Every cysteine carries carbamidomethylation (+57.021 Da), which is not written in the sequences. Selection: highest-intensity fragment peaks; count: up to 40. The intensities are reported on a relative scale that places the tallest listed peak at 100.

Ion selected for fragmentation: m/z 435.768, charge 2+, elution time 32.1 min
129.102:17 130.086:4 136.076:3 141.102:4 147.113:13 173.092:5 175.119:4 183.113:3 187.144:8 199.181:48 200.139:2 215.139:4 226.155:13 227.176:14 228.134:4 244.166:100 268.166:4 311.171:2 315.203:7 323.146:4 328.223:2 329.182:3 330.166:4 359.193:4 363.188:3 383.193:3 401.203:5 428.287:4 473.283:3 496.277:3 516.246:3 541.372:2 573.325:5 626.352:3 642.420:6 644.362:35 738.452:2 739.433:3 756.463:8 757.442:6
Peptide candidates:
#1 IIATLDPK: almost certain, 99%
Formula: C40H71N9O12
Calculated monoisotopic mass: 869.5222 Da
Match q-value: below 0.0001
Protein's organism: Sulfurospirillum multivorans
Fragment matches: 147.113: y1+ | 244.166: y2+ | 359.193: y3+ | 573.325: y5+ | 644.362: y6+ | 757.442: y7+ | 227.176: b2+ | 129.102: y1-H2O+ | 130.086: y1-NH3+ | 226.155: y2-H2O+ | 626.352: y6-H2O+ | 739.433: y7-H2O+ | 199.181: a2+ | 173.092: internal AT | 187.144: internal TL-CO | 215.139: internal TL | 330.166: internal TLD | 401.203: internal ATLD
Probable co-eluting peptide: INTLLAPK (2+, m/z 435.28): 228.134: b2+ | 315.203: y3+ | 329.182: b3+ | 428.287: y4+ | 541.372: y5+ | 642.420: y6+ | 756.463: y7+

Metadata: Species listed for the study: Sulfurospirillum multivorans and Sulfurospirillum cavolei NBRC 109482. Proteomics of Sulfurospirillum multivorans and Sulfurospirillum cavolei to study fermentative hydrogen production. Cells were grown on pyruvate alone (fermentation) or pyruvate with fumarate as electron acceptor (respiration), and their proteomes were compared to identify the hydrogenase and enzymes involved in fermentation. Sample details: material: cells; extract: crude extract, short SDS gel cleanup. The peptides result from digestion with trypsin. Instrument and fragmentation method: Orbitrap Fusion, HCD.